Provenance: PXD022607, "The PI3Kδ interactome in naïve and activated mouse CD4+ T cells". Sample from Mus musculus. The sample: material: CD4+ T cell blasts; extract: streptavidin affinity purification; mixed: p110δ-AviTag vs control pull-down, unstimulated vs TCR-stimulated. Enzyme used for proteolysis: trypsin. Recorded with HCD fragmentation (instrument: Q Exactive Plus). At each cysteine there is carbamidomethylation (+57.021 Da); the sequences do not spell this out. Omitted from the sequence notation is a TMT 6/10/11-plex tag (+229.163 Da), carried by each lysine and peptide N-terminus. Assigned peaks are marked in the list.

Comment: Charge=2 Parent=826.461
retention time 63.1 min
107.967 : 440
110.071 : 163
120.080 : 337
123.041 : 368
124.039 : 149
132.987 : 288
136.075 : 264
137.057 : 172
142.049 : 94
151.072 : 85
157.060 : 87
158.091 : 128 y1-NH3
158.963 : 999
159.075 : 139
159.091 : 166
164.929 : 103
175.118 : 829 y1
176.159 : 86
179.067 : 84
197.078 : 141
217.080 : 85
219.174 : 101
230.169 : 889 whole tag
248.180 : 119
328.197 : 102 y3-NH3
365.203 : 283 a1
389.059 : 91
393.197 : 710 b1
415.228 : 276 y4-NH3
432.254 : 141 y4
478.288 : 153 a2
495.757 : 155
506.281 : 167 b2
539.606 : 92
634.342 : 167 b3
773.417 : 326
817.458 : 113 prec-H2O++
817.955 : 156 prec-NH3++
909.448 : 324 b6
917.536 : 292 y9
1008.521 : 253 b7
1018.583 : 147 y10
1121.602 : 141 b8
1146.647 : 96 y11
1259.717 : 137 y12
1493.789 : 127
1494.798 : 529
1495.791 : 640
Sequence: M[Dioxidation]LQTSSVLVSGLR
Probability correct: 0.90
Mods: dioxidation on M1
Chemical formula: C67[13C]4H127N18[15N]O23S
Calculated monoisotopic mass: 1650.9177 Da
Explained intensity: 46%
Order taken from the database: S10-L12